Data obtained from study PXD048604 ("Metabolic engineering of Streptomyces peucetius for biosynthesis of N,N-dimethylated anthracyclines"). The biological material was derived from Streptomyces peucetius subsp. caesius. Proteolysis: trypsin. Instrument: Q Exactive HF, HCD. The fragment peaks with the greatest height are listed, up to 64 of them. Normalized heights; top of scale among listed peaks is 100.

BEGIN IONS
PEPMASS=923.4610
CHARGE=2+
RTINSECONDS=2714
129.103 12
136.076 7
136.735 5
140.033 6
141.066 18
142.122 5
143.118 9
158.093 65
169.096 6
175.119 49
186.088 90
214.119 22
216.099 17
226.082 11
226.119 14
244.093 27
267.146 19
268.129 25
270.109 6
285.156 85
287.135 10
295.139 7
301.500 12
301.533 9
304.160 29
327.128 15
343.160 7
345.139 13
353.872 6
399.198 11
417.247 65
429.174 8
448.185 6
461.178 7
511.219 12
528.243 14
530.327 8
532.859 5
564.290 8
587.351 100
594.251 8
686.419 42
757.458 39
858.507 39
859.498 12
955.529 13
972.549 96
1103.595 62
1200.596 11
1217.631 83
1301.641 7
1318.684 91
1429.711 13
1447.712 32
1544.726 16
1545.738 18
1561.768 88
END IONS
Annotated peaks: 158.09 a2, 175.12 y1, 186.09 b2, 214.12 internal VN, 216.10 internal TN, 226.08 internal NE-H2O, 244.09 internal NE, 267.15 b3-H2O, 268.13 b3-NH3, 285.16 b3, 287.14 y2-NH3, 304.16 y2, 343.16 internal VNE, 345.14 internal NET, 399.20 b4, 417.25 y3, 511.22 b5-NH3, 528.24 b5, 530.33 y4, 587.35 y5, 686.42 y6, 757.46 y7, 858.51 y8, 955.53 y9-NH3, 972.55 y9, 1103.60 y10, 1200.60 y11-NH3, 1217.63 y11, 1301.64 y12-NH3, 1318.68 y12, 1429.71 y13-H2O, 1447.71 y13, 1544.73 y14-NH3, 1545.74 y14-NH3 isotope, 1561.77 y14
Putative peptide: NAVNETNMNTAVGIIER, probability 99%
Modifications: none; Chemical formula: C75H128N24O28S; Precursor mass error: +1.3 ppm; Bond coverage: 15 of 16; Order not fixed by the main ion series: N1-A2